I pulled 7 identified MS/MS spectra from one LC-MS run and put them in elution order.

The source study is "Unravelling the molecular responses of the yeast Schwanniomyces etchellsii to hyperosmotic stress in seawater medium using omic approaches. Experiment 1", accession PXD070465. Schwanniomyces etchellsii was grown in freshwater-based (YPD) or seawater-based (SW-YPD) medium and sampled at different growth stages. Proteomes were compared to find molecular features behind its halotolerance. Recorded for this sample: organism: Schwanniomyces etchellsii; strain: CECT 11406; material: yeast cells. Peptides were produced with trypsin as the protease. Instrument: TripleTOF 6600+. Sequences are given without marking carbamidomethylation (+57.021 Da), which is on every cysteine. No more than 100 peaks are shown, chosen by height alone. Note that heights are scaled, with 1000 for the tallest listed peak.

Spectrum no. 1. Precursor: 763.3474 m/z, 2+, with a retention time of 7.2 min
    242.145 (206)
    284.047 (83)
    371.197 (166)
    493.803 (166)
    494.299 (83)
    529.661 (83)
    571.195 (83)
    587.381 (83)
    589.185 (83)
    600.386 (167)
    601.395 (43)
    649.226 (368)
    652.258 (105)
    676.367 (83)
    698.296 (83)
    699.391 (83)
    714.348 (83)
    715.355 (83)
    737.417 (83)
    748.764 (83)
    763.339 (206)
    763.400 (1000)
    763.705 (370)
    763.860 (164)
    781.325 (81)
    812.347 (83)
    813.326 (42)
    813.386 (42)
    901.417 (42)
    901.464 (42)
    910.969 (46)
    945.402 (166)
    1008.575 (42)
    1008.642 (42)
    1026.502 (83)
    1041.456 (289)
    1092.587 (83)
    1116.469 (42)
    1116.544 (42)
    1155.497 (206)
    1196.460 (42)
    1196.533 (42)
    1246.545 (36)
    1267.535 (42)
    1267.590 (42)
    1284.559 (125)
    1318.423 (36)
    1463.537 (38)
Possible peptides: {"LQENPDDPENQAR": "90%"}
Mods: none
Bonds covered: 4 of 12
Precursor neutral mass: 1524.680 Da
Assignments:
y6	714.348
y9	1041.456
y10	1155.497
y11	1284.559
b2	242.145
b3	371.197
b7	812.347
y11-NH3	1267.535
y12-NH3++	698.296

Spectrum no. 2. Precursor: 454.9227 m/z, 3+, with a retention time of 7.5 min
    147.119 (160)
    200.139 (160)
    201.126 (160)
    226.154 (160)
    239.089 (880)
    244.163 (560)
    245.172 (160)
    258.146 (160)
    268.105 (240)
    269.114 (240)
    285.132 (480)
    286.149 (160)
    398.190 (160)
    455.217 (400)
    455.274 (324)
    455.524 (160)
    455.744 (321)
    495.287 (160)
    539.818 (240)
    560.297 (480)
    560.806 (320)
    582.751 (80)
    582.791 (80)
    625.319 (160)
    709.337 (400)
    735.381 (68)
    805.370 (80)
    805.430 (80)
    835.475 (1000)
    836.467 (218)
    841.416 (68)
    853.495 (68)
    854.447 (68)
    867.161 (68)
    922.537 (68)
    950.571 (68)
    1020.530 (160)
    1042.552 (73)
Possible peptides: {"FHPKPQVAVDPK": "90%"}
Mods: none
Bonds covered: 3 of 11
Precursor neutral mass: 1361.746 Da
Assignments:
y2	244.163
y10++	539.818
b2	285.132
b6	735.381
b10++	560.297
y2-H2O	226.154
internal-PQVAV	495.287

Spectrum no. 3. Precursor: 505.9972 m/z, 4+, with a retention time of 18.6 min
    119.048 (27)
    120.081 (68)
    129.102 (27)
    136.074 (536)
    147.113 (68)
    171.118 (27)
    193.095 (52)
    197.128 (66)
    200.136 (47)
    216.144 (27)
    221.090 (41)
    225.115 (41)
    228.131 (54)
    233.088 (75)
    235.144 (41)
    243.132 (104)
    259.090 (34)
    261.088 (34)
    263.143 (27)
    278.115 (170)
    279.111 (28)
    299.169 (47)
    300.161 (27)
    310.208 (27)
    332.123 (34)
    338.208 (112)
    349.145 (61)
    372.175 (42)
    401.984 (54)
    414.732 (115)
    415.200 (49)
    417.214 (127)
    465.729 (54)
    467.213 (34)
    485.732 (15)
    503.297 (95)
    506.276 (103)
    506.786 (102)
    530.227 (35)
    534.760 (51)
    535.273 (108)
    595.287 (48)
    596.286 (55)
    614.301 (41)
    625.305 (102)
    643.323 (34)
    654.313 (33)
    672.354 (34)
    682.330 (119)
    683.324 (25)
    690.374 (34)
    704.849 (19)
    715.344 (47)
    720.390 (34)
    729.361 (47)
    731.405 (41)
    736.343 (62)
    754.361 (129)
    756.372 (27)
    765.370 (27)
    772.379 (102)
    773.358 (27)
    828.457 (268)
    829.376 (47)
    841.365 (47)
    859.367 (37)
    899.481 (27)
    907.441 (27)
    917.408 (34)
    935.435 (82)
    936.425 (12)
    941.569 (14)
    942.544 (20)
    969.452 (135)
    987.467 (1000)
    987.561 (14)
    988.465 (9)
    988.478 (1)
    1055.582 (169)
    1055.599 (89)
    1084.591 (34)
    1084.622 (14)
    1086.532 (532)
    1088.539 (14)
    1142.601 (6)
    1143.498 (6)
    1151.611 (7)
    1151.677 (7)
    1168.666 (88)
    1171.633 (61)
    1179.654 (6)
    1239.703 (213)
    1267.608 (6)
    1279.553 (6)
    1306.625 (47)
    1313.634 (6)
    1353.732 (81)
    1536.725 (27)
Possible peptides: {"ELLEETGYVGTFSHSSHK": "99%"}
Mods: none
Bonds covered: 12 of 17
Precursor neutral mass: 2019.960 Da
Assignments:
y1	147.113
y5	595.287
y6	682.330
y7++	415.200
y8++	465.729
y9	987.467
y10	1086.532
y11++	625.305
y12	1306.625
y14	1536.725
b2	243.132
b5	614.301
b6	715.344
b7	772.379
b8	935.435
y1-H2O	129.102
y9-H2O	969.452
y9-NH3++	485.732
y10-H2O++	534.760
b3-H2O	338.208
b5-H2O	596.286
b7-H2O	754.361
b8-H2O	917.408
b14-H2O++	773.358
a8	907.441
internal-GY-CO	193.095
internal-GY	221.090
internal-EE	259.090
internal-LEE	372.175
imm. F	120.081
imm. Y	136.074
y9 isotope	988.465
y9 isotope	988.478
Probably mixed in: YNAINLPEVAEKR (3+), giving b2 278.115, y4 503.297, y6 731.405, y7 828.457, y9 1055.582, y10 1168.666, y11 1239.703

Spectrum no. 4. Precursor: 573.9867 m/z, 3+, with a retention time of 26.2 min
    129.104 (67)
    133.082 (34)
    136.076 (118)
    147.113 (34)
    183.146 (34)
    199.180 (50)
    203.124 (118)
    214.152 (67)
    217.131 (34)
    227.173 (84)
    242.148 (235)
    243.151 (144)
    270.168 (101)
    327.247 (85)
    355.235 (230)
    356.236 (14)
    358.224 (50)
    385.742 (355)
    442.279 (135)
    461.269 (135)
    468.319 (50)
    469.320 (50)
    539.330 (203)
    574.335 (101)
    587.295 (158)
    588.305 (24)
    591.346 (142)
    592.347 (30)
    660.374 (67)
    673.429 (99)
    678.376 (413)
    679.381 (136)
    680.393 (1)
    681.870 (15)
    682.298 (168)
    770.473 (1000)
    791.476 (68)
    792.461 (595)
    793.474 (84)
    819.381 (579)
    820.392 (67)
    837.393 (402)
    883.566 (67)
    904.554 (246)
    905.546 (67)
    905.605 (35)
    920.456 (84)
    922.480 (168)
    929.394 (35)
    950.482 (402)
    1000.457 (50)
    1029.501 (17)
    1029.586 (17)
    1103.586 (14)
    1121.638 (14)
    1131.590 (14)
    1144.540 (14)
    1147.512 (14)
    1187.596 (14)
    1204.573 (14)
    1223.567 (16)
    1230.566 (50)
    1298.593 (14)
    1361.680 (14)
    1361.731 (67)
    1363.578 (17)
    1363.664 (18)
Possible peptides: {"RMAIDYSIPLVTNVK": "90%"}
Mods: none
Bonds covered: 6 of 14
Precursor neutral mass: 1718.938 Da
Assignments:
y1	147.113
y4	461.269
y6	673.429
y7	770.473
y7++	385.742
y8	883.566
y8++	442.279
b5	587.295
b7	837.393
b8	950.482
b7-H2O	819.381
b9-H2O	1029.501
a8	922.480
imm. Y	136.076
Probably mixed in: AGILLSPTFVK (2+), giving b3 242.148, b4 355.235, b5 468.319, y5 591.346, y8 904.554

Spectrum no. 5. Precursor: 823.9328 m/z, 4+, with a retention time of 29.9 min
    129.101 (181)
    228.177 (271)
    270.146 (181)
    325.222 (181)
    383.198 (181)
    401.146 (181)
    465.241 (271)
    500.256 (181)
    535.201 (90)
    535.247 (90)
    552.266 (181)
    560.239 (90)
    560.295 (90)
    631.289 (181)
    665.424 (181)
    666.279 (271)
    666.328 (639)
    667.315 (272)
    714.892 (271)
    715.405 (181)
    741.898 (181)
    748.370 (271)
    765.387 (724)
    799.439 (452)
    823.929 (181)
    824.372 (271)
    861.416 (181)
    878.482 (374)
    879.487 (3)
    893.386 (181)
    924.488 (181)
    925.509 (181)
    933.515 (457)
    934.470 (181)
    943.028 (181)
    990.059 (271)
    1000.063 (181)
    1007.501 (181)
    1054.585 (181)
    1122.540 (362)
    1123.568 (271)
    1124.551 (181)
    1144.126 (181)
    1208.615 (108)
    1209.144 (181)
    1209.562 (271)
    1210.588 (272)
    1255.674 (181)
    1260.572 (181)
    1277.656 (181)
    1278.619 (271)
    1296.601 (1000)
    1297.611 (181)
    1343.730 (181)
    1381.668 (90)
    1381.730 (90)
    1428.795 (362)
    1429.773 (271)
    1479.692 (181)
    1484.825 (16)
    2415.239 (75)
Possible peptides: {"VKTPVKAPAPYEFPALSSISSDELVNSNFGK": "90%"}
Mods: none
Bonds covered: 10 of 30
Precursor neutral mass: 3291.702 Da
Assignments:
y4	465.241
y5	552.266
y6	666.328
y7	765.387
y7++	383.198
y8	878.482
y9	1007.501
y10	1122.540
y11	1209.562
y12	1296.601
b13	1428.795
b13++	714.892
b23	2415.239
y1-H2O	129.101
y5-NH3	535.247
y7-NH3	748.370
y12-H2O	1278.619
y14-NH3	1479.692
b18-H2O++	933.515
b19-H2O++	990.059
b24-H2O++	1255.674
precursor++++	823.929
internal-PVK	325.222
y8 isotope	879.487
y12 isotope	1297.611

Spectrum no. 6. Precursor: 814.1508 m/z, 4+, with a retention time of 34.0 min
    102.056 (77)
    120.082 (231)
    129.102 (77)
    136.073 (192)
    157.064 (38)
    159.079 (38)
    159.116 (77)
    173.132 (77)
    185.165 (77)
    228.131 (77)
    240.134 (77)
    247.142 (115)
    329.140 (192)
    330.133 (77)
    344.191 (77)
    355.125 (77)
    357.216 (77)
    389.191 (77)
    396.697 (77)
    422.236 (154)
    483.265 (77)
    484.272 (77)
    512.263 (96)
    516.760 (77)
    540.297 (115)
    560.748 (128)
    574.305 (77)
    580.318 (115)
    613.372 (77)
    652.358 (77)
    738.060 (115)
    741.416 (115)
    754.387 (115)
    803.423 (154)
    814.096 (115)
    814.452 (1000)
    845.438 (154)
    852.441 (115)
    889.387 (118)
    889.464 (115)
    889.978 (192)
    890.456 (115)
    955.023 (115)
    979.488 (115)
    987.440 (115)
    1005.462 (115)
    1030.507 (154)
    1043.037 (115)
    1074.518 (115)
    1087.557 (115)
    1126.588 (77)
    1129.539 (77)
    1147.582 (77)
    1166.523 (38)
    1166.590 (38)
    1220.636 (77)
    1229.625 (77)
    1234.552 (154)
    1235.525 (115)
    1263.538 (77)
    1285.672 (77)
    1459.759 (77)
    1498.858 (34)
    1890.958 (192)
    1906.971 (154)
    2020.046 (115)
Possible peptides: {"GFGHICFSVDNLEATEKELLDNDVKFQK": "90%"}
Mods: only the fixed ones
Bonds covered: 10 of 27
Precursor neutral mass: 3252.574 Da
Assignments:
y3	422.236
y13++	803.423
y15++	889.464
y16	1906.971
y17	2020.046
b5	512.263
b9	1005.462
b10++	560.748
b11	1234.552
b16++	889.387
b19++	1074.518
y1-H2O	129.102
y12-NH3	1459.759
y14-NH3++	845.438
b9-H2O	987.440
imm. E	102.056
imm. F	120.082

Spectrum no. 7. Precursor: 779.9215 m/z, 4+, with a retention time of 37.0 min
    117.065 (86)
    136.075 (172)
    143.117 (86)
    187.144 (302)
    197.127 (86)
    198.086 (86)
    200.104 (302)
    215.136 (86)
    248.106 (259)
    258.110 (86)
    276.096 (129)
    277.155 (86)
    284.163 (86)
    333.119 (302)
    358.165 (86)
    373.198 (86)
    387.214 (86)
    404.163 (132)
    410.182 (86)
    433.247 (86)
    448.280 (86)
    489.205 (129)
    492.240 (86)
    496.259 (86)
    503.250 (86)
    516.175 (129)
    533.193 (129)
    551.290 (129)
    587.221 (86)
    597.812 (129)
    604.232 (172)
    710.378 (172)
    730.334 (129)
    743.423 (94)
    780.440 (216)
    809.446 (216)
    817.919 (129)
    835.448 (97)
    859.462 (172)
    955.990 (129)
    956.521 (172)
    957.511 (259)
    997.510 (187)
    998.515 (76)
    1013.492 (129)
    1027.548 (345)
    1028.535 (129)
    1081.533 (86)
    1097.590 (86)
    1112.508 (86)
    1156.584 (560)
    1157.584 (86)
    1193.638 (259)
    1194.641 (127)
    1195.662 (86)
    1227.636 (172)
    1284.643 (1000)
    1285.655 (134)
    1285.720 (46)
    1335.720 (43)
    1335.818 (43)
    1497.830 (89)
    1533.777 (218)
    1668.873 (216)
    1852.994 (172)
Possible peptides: {"AAPVNEKHPYLIYTALAAPVSMGLIWYK": "90%"}
Mods: none
Bonds covered: 7 of 27
Precursor neutral mass: 3115.657 Da
Assignments:
y3	496.259
y8	997.510
y10	1193.638
y12	1335.720
b7	710.378
b15	1668.873
b17	1852.994
imm. Y	136.075
y8 isotope	998.515
y10 isotope	1194.641